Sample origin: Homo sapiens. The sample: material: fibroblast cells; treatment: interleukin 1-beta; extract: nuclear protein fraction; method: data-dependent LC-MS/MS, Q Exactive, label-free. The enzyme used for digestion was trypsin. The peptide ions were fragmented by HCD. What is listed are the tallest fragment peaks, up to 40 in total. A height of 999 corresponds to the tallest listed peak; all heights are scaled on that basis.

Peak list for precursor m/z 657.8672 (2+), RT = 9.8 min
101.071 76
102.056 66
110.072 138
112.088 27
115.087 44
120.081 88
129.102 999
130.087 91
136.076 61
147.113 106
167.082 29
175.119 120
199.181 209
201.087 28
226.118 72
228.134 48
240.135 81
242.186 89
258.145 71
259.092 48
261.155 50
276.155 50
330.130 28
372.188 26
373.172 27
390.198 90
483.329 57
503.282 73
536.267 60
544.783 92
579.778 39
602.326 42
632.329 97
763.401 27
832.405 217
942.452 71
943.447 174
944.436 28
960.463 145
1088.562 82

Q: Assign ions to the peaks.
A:
129.10,y1-H2O
832.41,y7
199.18,a2
960.46,y8
147.11,y1
632.33,y5
544.78,y9++
130.09,y1-NH3
390.20,y3
242.19,int LK
1088.56,y9
101.07,imm(Q)
503.28,y4
258.15,y2-H2O
942.45,y8-H2O
102.06,imm(E)
536.27,y9-NH3++
483.33,b4
276.16,y2
228.13,int LN
259.09,int EE
330.13,int AEE
201.09,int AE
373.17,y3-NH3
372.19,y3-H2O

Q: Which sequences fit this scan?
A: ILKQAEELNEK [0.99]